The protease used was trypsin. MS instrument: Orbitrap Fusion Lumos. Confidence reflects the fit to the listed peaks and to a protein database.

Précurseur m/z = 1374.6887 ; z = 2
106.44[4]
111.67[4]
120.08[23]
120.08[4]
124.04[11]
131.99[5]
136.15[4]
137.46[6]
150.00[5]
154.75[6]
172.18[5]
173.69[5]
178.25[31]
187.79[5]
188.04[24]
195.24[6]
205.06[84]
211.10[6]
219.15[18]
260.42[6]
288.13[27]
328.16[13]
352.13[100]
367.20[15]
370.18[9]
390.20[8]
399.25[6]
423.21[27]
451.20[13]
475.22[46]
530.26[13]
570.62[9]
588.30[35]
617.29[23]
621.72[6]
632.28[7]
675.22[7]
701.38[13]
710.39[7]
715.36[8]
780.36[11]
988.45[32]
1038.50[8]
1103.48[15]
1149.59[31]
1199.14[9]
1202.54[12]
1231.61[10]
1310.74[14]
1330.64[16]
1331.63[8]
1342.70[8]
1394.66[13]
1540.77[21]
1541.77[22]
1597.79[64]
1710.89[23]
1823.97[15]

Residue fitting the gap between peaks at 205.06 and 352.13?
Gap 147.07: phenylalanine (F), residue mass 147.07.

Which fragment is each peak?
367.20 y3 +YGK, 530.26 y4 +Y, 617.29 y5 +S, 780.36 y6 +Y, 988.45 y8 +HA, 1103.48 y9 +D, 1202.54 y10 +V, 1330.64 y11 +K, 1540.77 y13 +PI, 1597.79 y14 +G, 1710.89 y15 +I, 1823.97 y16 +I, 1149.59 y20++, 1199.14 y21++ +V, 205.06 b2 +GM(ox), 352.13 b3 +F, 451.20 b4 +V, 1038.50 b9, 288.13 b3-CH4SO, 423.21 a4, 1342.70 parent-CH4SO++, 390.20 internal FEI, 475.22 internal PTFE, 588.30 internal PTFEI, 701.38 internal PTFEII, 120.08 imm(F), 1541.77 y13 isotope

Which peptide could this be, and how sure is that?
- GM(ox)FVPTFEIIGPIKVDHAYSYYGK [0.99]

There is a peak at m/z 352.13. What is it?
mz=352.13; ion=b3; description=the first 3 residues (GMF), charge 1+

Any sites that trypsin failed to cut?
The sequence shows 1: after K14.

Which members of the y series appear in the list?
y3, y4, y5, y6, y8, y9, y10, y11, y13, y14, y15, y16, y20 and y21.

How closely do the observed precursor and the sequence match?
Since the calculated m/z is 1374.6907, the error works out to -1.5 ppm.